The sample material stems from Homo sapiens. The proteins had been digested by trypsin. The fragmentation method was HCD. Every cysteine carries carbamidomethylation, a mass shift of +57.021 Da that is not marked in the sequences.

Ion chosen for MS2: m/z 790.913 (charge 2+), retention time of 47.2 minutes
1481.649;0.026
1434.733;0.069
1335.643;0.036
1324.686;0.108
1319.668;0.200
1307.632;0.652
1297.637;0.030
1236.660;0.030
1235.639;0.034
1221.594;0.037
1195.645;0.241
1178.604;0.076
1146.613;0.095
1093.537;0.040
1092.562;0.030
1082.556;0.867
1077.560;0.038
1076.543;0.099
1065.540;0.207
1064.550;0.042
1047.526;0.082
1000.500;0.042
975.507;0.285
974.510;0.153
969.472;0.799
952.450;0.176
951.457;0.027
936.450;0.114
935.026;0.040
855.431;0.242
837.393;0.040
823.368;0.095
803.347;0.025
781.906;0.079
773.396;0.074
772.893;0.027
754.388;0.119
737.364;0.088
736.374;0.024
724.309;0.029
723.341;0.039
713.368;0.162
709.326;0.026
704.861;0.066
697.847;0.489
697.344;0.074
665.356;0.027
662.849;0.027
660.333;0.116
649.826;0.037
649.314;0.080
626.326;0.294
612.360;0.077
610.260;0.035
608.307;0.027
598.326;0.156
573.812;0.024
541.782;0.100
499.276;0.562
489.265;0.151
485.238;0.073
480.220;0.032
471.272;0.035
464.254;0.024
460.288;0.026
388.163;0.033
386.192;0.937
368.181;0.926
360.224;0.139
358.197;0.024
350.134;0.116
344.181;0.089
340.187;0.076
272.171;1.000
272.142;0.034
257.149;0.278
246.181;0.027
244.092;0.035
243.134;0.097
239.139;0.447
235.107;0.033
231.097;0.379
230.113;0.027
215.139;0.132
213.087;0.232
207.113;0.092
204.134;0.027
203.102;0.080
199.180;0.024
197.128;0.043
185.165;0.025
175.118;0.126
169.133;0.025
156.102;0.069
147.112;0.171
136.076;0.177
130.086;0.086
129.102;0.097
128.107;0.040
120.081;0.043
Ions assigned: 147.112 is y1 | 246.181 is y2 | 360.224 is y3 | 489.265 is y4 | 626.326 is y5 | 754.388 is y6 | 855.431 is y7 | 969.472 is y8 | 485.238 is y8^2 | 1082.556 is y9 | 541.782 is y9^2 | 1195.645 is y10 | 598.326 is y10^2 | 1324.686 is y11 | 662.849 is y11^2 | 713.368 is y12^2 | 156.102 is b1 | 257.149 is b2 | 386.192 is b3 | 499.276 is b4 | 612.360 is b5 | 1092.562 is b9 | 1335.643 is b11 | 1434.733 is b12 | 129.102 is y1-H2O | 130.086 is y1-NH3 | 608.307 is y5-H2O | 736.374 is y6-H2O | 737.364 is y6-NH3 | 951.457 is y8-H2O | 952.450 is y8-NH3 | 1064.550 is y9-H2O | 1065.540 is y9-NH3 | 1178.604 is y10-NH3 | 704.861 is y12-NH3^2 | 239.139 is b2-H2O | 368.181 is b3-H2O | 128.107 is a1 | 358.197 is a3 | 781.906 is precursor-H2O^2 | 203.102 is internal TE-CO | 213.087 is internal TE-H2O | 215.139 is internal EI-CO | 230.113 is internal TQ | 231.097 is internal TE | 243.134 is internal EI | 244.092 is internal EN | 344.181 is internal TEI | 480.220 is internal HENV
Possible peptides:
- [Acetyl]-LTEIINTQHENVK - almost certain
PTMs: acetylation on the N-terminus; Matched intensity: 64%; Cleavages seen: 12 of 12; Organism: Homo sapiens; Neutral mass: 1579.811 Da; Stretches of unproven order: none